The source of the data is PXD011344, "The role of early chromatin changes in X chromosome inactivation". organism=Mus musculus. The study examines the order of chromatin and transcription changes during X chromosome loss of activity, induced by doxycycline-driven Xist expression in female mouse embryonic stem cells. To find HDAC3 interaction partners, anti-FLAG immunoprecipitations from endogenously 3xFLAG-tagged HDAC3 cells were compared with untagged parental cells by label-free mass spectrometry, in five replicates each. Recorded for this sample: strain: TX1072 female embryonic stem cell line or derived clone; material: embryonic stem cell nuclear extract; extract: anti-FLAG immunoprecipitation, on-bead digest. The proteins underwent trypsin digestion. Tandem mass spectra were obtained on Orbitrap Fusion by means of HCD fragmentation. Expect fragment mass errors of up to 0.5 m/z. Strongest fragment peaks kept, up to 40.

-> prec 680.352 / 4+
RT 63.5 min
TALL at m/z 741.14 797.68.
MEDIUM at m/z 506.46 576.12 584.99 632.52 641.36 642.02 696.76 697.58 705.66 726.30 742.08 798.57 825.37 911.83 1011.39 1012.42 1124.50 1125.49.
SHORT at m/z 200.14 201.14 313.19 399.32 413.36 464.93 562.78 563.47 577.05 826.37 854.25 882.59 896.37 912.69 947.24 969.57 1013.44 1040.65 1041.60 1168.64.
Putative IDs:
* SNHEEEVADLLAQIQASHITVERK with an M+1 precursor 0.90
PTMs: none
Calculated monoisotopic mass: 2716.3780 Da
Explained intensity: 73%
Bond coverage: 13 of 23
Precursor neutral mass: 2717.379 Da (M+1 peak)
Identified fragments:
  413.36 b7++
  506.46 b9++
  562.78 b10++
  584.99 y10++
  632.52 y5
  641.36 y11++
  705.66 y12++
  726.30 b6
  741.14 y13++
  797.68 y14++
  825.37 b7
  826.37 b7 M+1
  854.25 y15++
  882.59 y7
  896.37 b8
  911.83 y16++
  947.24 y17++
  969.57 y8
  1011.39 b9
  1012.42 b9 M+1
  1040.65 y9
  1041.60 y9 M+1
  1124.50 b10
  1125.49 b10 M+1
  1168.64 y10